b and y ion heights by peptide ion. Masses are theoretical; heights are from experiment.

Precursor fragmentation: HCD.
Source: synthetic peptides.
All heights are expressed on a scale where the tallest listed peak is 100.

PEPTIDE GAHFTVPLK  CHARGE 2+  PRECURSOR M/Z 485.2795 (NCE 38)
129.07[9] (b2)
147.11[86] (y1)
260.20[23] (y2)
266.12[55] (b3)
355.68[3] (b7(2+))
357.25[100] (y3)
413.19[16] (b4)
421.25[14] (y7(2+))
456.32[6] (y4)
514.24[21] (b5)
557.37[5] (y5)
613.31[34] (b6)
704.43[17] (y6)
841.49[2] (y7)

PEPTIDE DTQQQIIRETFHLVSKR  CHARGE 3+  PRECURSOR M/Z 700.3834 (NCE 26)
217.08[26] (b2)
345.14[13] (b3)
370.23[85] (y6(2+))
390.25[23] (y3)
443.77[30] (y7(2+))
473.20[15] (b4)
489.31[81] (y4)
492.27[11] (b8(2+))
494.29[26] (y8(2+))
556.79[11] (b9(2+))
601.26[18] (b5)
602.40[92] (y5)
607.31[23] (b10(2+))
636.86[56] (y10(2+))
680.85[10] (b11(2+))
693.40[74] (y11(2+))
714.34[13] (b6)
739.46[65] (y6)
749.38[100] (b12(2+))
805.92[80] (b13(2+))
813.98[59] (y13(2+))
855.45[30] (b14(2+))
878.00[89] (y14(2+))
886.53[23] (y7)
898.97[16] (b15(2+))
942.03[38] (y15(2+))
963.02[39] (b16(2+))
1112.57[9] (b9)

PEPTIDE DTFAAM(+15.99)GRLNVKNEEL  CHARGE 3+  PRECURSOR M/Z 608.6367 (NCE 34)
132.10[57] (y1)
217.08[100] (b2)
261.14[10] (y2)
364.15[21] (b3)
390.19[6] (y3)
435.19[10] (b4)
504.23[9] (y4)
586.33[35] (y10(2+))
632.33[38] (y5)
659.84[27] (y11(2+))
660.84[7] (b12(2+))
695.36[90] (y12(2+))
730.88[89] (y13(2+))
731.39[82] (y6)
804.41[37] (y14(2+))
1171.64[11] (y10)

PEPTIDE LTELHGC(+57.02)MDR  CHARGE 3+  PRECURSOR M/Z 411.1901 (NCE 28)
175.12[20] (y1)
215.14[11] (b2)
290.15[1] (y2)
326.18[4] (b6(2+))
344.18[3] (b3)
388.15[96] (y6(2+))
421.19[4] (y3)
444.69[39] (y7(2+))
509.22[25] (y8(2+))
559.74[100] (y9(2+))
581.22[7] (y4)
638.24[71] (y5)
775.30[32] (y6)
888.38[12] (y7)

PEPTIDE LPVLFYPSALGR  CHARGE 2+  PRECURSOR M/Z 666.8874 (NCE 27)
175.12[17] (y1)
211.14[49] (b2)
310.21[75] (b3)
423.30[23] (b4)
600.35[100] (y6)
610.35[68] (y11(2+))
763.41[66] (y7)
910.48[98] (y8)
1023.56[63] (y9)
1122.63[27] (y10)

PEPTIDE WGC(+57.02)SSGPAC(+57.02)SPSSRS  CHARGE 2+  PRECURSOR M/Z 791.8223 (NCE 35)
244.11[18] (b2)
262.15[4] (y2)
349.18[7] (y3)
404.14[29] (b3)
436.22[7] (y4)
474.71[9] (y9(2+))
491.17[2] (b4)
503.22[3] (y10(2+))
533.27[65] (y5)
620.30[56] (y6)
635.22[3] (b6)
780.33[44] (y7)
803.31[2] (b8)
851.37[15] (y8)
948.42[86] (y9)
1005.44[100] (y10)
1092.47[67] (y11)
1179.51[53] (y12)
1339.54[14] (y13)
1396.56[33] (y14)

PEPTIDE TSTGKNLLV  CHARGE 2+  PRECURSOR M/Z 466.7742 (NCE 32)
118.09[56] (y1)
189.09[54] (b2)
231.17[24] (y2)
347.16[2] (b4)
351.69[5] (b7(2+))
475.25[13] (b5)
586.39[5] (y5)
589.29[41] (b6)
643.41[14] (y6)
702.38[100] (b7)
744.46[24] (y7)
815.46[11] (b8)
831.49[6] (y8)

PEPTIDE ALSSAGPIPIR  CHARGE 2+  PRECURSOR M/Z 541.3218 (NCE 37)
175.12[14] (y1)
185.13[35] (b2)
272.16[6] (b3)
288.20[1] (y2)
298.20[7] (y5(2+))
326.71[3] (y6(2+))
359.19[1] (b4)
385.26[51] (y3)
430.23[1] (b5)
449.26[1] (y9(2+))
487.25[1] (b6)
498.34[4] (y4)
595.39[51] (y5)
652.41[98] (y6)
723.45[43] (y7)
810.48[38] (y8)
897.52[100] (y9)
1010.60[1] (y10)

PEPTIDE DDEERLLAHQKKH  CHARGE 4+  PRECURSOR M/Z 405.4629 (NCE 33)
156.08[100] (y1)
231.06[11] (b2)
250.15[1] (y6(3+))
270.67[2] (y4(2+))
284.17[6] (y2)
287.84[1] (y7(3+))
323.13[1] (b5(2+))
325.53[1] (y8(3+))
339.20[19] (y5(2+))
360.10[1] (b3)
374.71[29] (y6(2+))
377.57[11] (y9(3+))
412.27[6] (y3)
420.58[28] (y10(3+))
431.26[12] (y7(2+))
463.60[33] (y11(3+))
487.80[4] (y8(2+))
501.94[18] (y12(3+))
540.33[8] (y4)
645.25[1] (b5)
677.38[3] (y5)
748.42[1] (y6)
758.33[1] (b6)
942.45[1] (b8)

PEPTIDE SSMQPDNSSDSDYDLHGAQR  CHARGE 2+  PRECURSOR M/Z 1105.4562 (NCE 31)
175.07[11] (b2)
175.12[19] (y1)
303.18[14] (y2)
306.11[18] (b3)
374.21[18] (y3)
431.24[99] (y4)
434.17[27] (b4)
568.30[74] (y5)
681.38[94] (y6)
782.83[16] (y14(2+))
796.41[27] (y7)
888.87[100] (y16(2+))
959.47[41] (y8)
1074.50[15] (y9)
1161.53[52] (y10)
1276.56[23] (y11)
1363.59[40] (y12)
1450.62[29] (y13)
1564.66[18] (y14)
1679.69[15] (y15)
1776.74[90] (y16)

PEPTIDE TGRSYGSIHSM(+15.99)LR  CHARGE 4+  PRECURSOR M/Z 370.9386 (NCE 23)
158.09[1] (b3(2+))
159.08[1] (b2)
175.12[1] (y1)
201.61[1] (b4(2+))
258.14[1] (y6(3+))
261.64[1] (y4(2+))
283.14[1] (b5(2+))
287.15[1] (y7(3+))
288.20[1] (y2)
306.16[1] (y8(3+))
311.65[1] (b6(2+))
315.18[1] (b3)
320.49[1] (b9(3+))
330.17[10] (y5(2+))
349.51[1] (b10(3+))
360.51[1] (y9(3+))
386.71[3] (y6(2+))
398.52[1] (b11(3+))
402.21[1] (b4)
430.23[6] (y7(2+))
435.24[1] (y3)
441.56[5] (y11(3+))
458.74[24] (y8(2+))
460.57[100] (y12(3+))
480.24[1] (b9(2+))
522.27[7] (y4)
540.27[1] (y9(2+))
565.27[1] (b5)
583.78[1] (y10(2+))
597.27[1] (b11(2+))
622.29[1] (b6)
659.33[3] (y5)
709.33[1] (b7)
822.41[1] (b8)